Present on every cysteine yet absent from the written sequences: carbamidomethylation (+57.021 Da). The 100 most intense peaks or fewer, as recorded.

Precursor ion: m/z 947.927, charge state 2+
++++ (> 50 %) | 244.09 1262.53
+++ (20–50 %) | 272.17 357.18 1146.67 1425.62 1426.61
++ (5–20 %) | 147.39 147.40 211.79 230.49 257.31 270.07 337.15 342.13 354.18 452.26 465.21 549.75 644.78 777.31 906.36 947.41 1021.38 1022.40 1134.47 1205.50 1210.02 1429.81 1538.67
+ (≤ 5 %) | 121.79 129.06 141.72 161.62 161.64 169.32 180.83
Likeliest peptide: ENILYGALDESCEEPR
Conf.: confident
Calculated monoisotopic mass: 1893.8415 Da
Explained intensity: 51%
Backbone bonds with an ion: 9 of 15
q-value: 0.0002
Species: Trichoplusia ni
Order taken from the database: E1-N2, L4-Y5, S11-E14, P15-R16
Explained peaks:
129.06 → int(GA)
244.09 → b2
272.17 → y2
357.18 → b3
777.31 → y6
906.36 → y7
1021.38 → y8
1134.47 → y9
1205.50 → y10
1262.53 → y11
1538.67 → y13

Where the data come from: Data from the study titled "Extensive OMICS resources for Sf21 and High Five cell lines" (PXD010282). Organisms in this study: Spodoptera frugiperda and Trichoplusia ni. Recorded for this sample: strain: High Five; material: cells; extract: tryptic peptides, high pH reversed-phase prefractionated; method: MaxQuant Andromeda peak list, HCD FTMS. Enzyme used for proteolysis: trypsin. Peaks come from MaxQuant's processed lists, in which most multiply charged fragments are given as 1+.